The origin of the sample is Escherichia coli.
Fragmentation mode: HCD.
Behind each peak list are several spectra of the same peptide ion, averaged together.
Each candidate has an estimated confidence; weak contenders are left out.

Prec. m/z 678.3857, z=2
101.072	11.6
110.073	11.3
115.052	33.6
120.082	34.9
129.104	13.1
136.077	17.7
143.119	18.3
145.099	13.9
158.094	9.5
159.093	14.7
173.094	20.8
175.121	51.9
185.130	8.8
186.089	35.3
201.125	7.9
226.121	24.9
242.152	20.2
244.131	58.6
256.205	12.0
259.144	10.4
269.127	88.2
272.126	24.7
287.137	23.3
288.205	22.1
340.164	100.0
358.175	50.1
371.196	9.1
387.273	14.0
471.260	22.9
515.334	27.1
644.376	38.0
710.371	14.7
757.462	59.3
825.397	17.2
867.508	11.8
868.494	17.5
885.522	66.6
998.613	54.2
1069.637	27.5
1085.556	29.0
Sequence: [Carbamyl]-AATALQLEQVLR 99%
Chemical formula: C58H102N18O19
Calculated monoisotopic mass: 1354.7569 Da
Bonds covered: 11 of 11
From protein: RNA polymerase-associated protein RapA (rapA, P60240)
Position in protein: 513-524
Organism: Escherichia coli
Marked peaks: 175.12 -> y1+, 288.21 -> y2+, 387.27 -> y3+, 515.33 -> y4+, 644.38 -> y5+, 757.46 -> y6+, 885.52 -> y7+, 998.61 -> y8+, 1069.64 -> y9+, 115.05 -> b1+, 186.09 -> b2+, 287.14 -> b3+, 358.18 -> b4+, 471.26 -> b5+, 867.51 -> y7-H2O+, 868.49 -> y7-NH3+, 269.13 -> b3-H2O+, 340.16 -> b4-H2O+, 158.09 -> a2+, 259.14 -> a3+, 145.10 -> int(AT-CO), 173.09 -> int(AT), 185.13 -> int(AL), 226.12 -> int(ATA-H2O), 242.15 -> int(LQ), 244.13 -> int(ATA), 371.20 -> int(QLE), 101.07 -> imm. Q